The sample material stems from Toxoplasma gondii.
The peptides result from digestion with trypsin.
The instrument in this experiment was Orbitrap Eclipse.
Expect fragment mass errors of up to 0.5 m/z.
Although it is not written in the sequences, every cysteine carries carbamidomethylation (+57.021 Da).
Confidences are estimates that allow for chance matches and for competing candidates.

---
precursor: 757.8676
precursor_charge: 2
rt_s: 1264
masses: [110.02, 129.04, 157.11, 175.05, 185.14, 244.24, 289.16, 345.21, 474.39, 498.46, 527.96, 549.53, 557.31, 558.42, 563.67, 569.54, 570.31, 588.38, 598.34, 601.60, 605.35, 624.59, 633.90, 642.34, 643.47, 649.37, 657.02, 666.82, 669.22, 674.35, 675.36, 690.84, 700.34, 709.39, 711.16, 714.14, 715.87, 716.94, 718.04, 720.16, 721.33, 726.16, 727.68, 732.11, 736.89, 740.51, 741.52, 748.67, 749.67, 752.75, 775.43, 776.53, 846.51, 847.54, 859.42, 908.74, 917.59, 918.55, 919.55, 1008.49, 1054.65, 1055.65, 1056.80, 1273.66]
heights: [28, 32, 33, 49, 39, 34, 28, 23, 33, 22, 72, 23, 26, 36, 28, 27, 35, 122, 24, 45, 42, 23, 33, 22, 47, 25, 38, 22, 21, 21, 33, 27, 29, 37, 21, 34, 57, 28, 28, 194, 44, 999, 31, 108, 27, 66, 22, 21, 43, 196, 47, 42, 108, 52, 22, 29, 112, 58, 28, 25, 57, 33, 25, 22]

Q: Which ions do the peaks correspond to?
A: 110.02 imm H | 175.05 y1 | 185.14 b2 | 345.21 y3 | 474.39 y4 | 527.96 y10 2+ | 570.31 a5 | 598.34 b5 | 674.35 y6 | 740.51 b7 | 741.52 b7 13C | 775.43 y7 | 846.51 y8 | 847.54 y8 13C | 917.59 y9 | 918.55 y9 13C | 1054.65 y10 | 1055.65 y10 13C

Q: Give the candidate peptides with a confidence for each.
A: ALEM[+15.9949]HAATAEEGLR
Estimated probability: 99%